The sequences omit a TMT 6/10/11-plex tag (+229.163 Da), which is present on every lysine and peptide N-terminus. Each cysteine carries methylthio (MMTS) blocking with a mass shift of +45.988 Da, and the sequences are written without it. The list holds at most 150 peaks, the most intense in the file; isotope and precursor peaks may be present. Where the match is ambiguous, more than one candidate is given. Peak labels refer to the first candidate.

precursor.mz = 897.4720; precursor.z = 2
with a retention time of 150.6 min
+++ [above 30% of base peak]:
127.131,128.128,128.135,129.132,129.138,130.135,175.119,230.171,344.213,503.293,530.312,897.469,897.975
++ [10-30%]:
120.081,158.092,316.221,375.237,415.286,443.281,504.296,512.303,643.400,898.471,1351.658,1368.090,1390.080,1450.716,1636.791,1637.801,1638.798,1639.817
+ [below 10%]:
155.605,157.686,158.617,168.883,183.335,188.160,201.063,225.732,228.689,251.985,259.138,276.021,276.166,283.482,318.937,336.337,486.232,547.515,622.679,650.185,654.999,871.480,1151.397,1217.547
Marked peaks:
- reporter ion, 129.138
- reporter ion, 127.131
- reporter ion, 130.135
- reporter ion, 129.132
- p 2+, 897.469
- y_4, 503.293
- b_1, 344.213
- reporter ion, 128.135
- reporter ion, 128.128
- p 2+ M+1, 897.975
- tag ion, 230.171
- b_3, 530.312
- y_1, 175.119
- a_2, 415.286
- b_2, 443.281
- y_4 M+1, 504.296
- y_12, 1351.658
- y_13, 1450.716
- immonium F, 120.081
- b_4, 643.400
- p 2+ M+2, 898.471
- y_1-NH3, 158.092
- a_1, 316.221
- y_3, 375.237
- b_3-H2O, 512.303
- b_6, 871.480
- y_2, 276.166
- y_2-NH3, 259.138
Peptide call: NVSLNNFSADQVTR
Estimated confidence: almost certain
Backbone bonds with an ion: 9 of 13 | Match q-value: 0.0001 | Taxon: Oryctolagus cuniculus | Measured neutral mass: 1792.929 Da | Order not shown by the fragments: F7-D10

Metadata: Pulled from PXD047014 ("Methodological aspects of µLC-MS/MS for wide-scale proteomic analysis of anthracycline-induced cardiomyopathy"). Taxon: Oryctolagus cuniculus. The sample: strain: New Zealand White; material: left ventricular myocardium; tmt channels: daunorubicin-treated and saline control, 3 animals each. Enzyme: trypsin. Mass spectrometer Q Exactive, fragmentation HCD.